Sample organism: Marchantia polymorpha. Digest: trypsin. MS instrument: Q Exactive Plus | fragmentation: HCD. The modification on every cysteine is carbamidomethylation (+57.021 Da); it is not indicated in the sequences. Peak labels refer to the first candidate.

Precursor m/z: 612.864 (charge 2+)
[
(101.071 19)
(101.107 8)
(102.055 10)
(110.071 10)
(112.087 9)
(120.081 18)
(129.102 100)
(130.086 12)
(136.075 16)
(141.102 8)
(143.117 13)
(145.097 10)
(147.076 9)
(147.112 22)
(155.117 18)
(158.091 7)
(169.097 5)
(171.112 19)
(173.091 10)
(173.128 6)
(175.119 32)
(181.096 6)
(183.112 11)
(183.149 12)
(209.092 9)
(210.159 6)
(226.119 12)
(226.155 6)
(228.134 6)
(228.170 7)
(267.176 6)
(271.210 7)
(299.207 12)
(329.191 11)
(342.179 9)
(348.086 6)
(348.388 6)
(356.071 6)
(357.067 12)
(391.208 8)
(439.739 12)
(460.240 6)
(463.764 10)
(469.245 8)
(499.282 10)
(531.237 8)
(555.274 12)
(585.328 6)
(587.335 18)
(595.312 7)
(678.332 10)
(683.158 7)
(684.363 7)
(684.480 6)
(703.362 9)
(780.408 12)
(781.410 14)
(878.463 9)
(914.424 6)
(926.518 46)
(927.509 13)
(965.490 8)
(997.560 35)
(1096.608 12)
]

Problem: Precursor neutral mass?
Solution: (m/z − 1.00728) × 2 = 1223.713 Da.

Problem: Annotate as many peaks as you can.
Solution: 147.112 is y1+ +K, 587.335 is y5+, 926.518 is y8+ +PLE, 463.764 is y8++, 997.560 is y9+ +A, 499.282 is y9++, 1096.608 is y10+ +V, 228.170 is b2+ +KV, 299.207 is b3+ +A, 129.102 is y1-H2O+, 130.086 is y1-NH3+, 210.159 is b2-H2O+, 101.107 is a1+, 271.210 is a3+, 102.055 is immonium E

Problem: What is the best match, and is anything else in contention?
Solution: KVAPLEPETLK [0.99]

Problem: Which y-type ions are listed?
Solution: y1, y5, y8, y9 and y10.

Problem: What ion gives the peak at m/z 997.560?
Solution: The annotation at m/z 997.560 is y9+, which stands for the last 9 residues (APLEPETLK), charge 1+.

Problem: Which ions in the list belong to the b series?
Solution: b2 and b3.